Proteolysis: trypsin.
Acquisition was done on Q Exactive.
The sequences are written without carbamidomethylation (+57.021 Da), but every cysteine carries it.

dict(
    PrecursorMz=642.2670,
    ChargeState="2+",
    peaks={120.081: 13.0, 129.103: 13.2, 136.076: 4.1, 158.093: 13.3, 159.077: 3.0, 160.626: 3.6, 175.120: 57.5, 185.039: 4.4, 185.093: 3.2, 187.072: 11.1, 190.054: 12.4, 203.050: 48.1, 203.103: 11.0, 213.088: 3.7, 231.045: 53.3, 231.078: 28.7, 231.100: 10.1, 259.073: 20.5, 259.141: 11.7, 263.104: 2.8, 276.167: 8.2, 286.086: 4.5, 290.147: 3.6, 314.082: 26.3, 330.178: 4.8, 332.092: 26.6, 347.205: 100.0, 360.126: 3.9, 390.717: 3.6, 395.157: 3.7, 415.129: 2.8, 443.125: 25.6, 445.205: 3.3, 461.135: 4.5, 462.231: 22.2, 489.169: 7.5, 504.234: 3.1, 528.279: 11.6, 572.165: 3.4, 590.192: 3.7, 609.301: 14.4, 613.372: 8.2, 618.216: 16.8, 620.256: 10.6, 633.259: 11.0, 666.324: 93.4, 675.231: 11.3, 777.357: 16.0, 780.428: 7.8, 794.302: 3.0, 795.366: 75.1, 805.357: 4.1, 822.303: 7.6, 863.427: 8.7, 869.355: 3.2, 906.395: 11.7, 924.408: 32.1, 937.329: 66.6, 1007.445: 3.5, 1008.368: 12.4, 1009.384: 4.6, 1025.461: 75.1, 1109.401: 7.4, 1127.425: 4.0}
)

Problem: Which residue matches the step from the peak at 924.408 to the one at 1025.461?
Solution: The spacing comes out at 101.053. That corresponds to threonine (T), residue mass 101.048.

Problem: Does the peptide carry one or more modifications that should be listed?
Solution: Yes, as follows: oxidation on M1 and dehydration on E2.

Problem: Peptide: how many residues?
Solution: Residue count: 11.

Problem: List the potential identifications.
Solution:
#1 M(ox)E(-h2o)TEEGFDATR - fairly high

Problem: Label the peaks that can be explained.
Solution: y1 175.120; y2 276.167; y3 347.205; y4 462.231; y5 609.301; y6 666.324; y7 795.366; y8 924.408; y9 1025.461; b2 259.073; b3 360.126; b4 489.169; b5 618.216; b6 675.231; b7 822.303; b8 937.329; b9 1008.368; b10 1109.401; y1-NH3 158.093; y2-NH3 259.141; y3-NH3 330.178; y4-NH3 445.205; y7-H2O 777.357; y8-H2O 906.395; y9-H2O 1007.445; y9-H2O 2+ 504.234; a2 231.078; a7 794.302; precursor-H2O 2+ 633.259; internal EG-CO 159.077; internal E(-h2o)T-CO 185.093; internal EG 187.072; internal TE-CO 203.103; internal E(-h2o)T 213.088; internal TE 231.100; internal FD 263.104; imm. F 120.081